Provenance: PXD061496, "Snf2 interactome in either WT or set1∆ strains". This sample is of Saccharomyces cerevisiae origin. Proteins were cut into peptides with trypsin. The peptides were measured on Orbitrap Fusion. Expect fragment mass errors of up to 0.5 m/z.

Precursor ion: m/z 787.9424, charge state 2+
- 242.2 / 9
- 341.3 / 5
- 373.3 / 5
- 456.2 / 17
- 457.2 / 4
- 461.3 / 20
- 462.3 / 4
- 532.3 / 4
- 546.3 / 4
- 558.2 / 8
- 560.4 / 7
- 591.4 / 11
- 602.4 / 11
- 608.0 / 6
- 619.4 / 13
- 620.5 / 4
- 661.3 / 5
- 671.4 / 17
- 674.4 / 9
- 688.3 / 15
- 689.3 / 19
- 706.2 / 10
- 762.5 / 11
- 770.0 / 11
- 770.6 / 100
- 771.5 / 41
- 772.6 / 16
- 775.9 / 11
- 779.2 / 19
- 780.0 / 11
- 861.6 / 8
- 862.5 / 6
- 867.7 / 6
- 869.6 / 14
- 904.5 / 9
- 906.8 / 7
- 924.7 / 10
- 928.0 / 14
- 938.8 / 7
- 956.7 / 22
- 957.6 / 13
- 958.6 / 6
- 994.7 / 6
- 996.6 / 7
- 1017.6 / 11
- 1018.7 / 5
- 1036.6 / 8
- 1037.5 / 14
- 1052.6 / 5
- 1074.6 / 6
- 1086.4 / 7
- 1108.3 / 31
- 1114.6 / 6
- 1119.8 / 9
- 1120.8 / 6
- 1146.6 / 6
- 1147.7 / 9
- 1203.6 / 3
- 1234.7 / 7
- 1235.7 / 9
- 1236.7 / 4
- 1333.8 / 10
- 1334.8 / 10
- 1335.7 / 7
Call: [+57.0215]-LAVDYSVPLVTNVK
Reliability: 70%
Lower-ranked matches: another sequence or form (prob. 30%)
Measured neutral mass: 1573.870 Da
Identified fragments: 242.2 b2 | 341.3 b3 | 456.2 b4 | 457.2 b4 isotope | 461.3 y4 | 462.3 y4 isotope | 560.4 y5 | 591.4 a5 | 602.4 b5-17 | 619.4 b5 | 620.5 b5 isotope | 688.3 b6-18 | 770.6 y7 | 771.5 y7 isotope | 779.2 precursor-18^2+ | 869.6 y8 | 956.7 y9 | 957.6 y9 isotope | 1114.6 b10 | 1119.8 y10 | 1120.8 y10 isotope | 1234.7 y11 | 1333.8 y12